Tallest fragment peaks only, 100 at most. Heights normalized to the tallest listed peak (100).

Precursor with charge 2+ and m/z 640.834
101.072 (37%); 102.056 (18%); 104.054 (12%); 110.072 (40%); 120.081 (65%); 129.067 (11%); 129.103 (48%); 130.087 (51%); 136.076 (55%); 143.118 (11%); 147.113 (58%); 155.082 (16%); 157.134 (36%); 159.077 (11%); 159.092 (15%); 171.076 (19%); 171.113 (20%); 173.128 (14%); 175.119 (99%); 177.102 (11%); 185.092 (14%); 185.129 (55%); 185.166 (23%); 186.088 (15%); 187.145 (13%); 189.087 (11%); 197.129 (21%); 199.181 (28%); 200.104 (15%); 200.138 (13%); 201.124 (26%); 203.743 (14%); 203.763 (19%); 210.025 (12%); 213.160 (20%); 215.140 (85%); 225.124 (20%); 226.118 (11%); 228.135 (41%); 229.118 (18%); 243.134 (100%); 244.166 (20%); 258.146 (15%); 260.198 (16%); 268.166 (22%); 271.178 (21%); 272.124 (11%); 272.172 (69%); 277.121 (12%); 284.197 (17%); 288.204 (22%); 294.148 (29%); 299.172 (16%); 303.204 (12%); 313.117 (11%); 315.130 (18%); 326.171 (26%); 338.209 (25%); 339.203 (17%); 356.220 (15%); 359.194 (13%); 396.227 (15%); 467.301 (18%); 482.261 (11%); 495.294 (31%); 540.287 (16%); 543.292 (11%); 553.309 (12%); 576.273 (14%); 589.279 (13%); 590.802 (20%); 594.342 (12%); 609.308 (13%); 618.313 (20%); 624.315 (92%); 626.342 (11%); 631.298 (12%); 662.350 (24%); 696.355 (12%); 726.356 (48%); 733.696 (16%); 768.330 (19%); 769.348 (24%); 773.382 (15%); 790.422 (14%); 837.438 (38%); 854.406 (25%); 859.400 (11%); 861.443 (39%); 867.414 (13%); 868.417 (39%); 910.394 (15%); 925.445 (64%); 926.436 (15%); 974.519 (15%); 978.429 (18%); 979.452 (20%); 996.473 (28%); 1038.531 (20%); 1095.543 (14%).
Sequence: ELIAQGEFVM(ox)K (confidence 99%)
PTMs: oxidation on M10
Calculated monoisotopic mass: 1279.6482 Da
Matched intensity: 33%
Bonds covered: 7 of 10
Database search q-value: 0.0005
Protein's organism: Homo sapiens
Precursor neutral mass: 1279.653 Da
Order not shown by the fragments: E1-L2, G6-E7, F8-V9
Peak annotations:
y1 +K 147.11
y2 +M(ox) 294.15
y4 +FV 540.29
y6 +GE 726.36
y7 +Q 854.41
y8 +A 925.45
y9 +I 1038.53
b2 +EL 243.13
b3 +I 356.22
y1-18 129.10
y1-17 130.09
y2-17 277.12
y6-64 662.35
y8-64 861.44
b2-18 225.12
b3-18 338.21
a1 102.06
a2 215.14
int(QGE) 315.13
imm. Q 101.07
imm. M 104.05
imm. F 120.08

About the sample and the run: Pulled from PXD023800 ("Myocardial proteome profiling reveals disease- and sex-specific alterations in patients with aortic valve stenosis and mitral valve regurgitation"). The sample analysed here came from Homo sapiens. The protease used was trypsin. Fragmentation type: HCD.